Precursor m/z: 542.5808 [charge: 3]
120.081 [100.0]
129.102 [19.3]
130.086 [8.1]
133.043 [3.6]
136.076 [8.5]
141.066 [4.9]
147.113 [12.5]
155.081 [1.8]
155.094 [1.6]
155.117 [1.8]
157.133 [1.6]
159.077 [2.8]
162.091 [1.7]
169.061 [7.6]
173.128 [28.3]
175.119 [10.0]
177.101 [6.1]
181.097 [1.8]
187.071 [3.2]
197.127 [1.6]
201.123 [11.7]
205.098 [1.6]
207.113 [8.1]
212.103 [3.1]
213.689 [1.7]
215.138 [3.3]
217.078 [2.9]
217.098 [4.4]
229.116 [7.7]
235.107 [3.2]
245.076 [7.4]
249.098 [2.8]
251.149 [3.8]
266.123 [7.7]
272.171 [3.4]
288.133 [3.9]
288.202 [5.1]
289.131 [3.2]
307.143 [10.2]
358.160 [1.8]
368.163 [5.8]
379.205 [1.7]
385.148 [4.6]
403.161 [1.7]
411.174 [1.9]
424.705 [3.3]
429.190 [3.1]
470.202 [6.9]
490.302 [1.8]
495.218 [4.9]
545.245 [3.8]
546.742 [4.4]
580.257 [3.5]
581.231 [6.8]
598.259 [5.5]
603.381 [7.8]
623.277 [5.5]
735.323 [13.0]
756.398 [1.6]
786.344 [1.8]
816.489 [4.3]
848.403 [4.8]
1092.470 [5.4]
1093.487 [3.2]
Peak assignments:
m/z 120.081: F immonium
m/z 129.102: y1-H2O
m/z 130.086: y1-NH3
m/z 133.043: C(cam) immonium
m/z 136.076: Y immonium
m/z 147.113: y1
m/z 159.077: a2
m/z 169.061: b2-H2O
m/z 173.128: int SL-CO
m/z 177.101: int GF-CO
m/z 187.071: b2
m/z 201.123: int SL
m/z 205.098: int GF
m/z 207.113: int FS-CO
m/z 217.078: int DE-CO
m/z 217.098: int FS-H2O
m/z 229.116: int LD
m/z 235.107: int FS
m/z 245.076: int DE
m/z 251.149: int IH
m/z 266.123: int HQ
m/z 289.131: y2-H2O
m/z 307.143: y2
m/z 358.160: int LDE
m/z 368.163: y5²⁺
m/z 379.205: int IHQ
m/z 403.161: b4-H2O
m/z 424.705: y6²⁺
m/z 470.202: y3
m/z 495.218: int DEIH
m/z 546.742: y8²⁺
m/z 581.231: y4-NH3
m/z 598.259: y4
m/z 735.323: y5
m/z 848.403: y6
m/z 1092.470: y8
Rank 1: EGFSLDEIHQYC[+57.0215]K
Probability correct: 99%
Next best: none
Formula: C71H104N18O24S | Calculated monoisotopic mass: 1624.7192 Da | Precursor error: +0.9 ppm | Bond coverage: 8 of 12 | Protein: Carbamoyl phosphate synthase large chain (carB, A0A1I7NWK3) | Protein positions: 447-459 | Residues whose order the peaks leave open: E1-G2, F3-L5, D6-E7

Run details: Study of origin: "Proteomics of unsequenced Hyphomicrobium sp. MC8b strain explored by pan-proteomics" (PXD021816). Species sampled: Hyphomicrobium sp. MC8b. The enzyme used for digestion was trypsin. Instrument for these spectra: Q Exactive HF.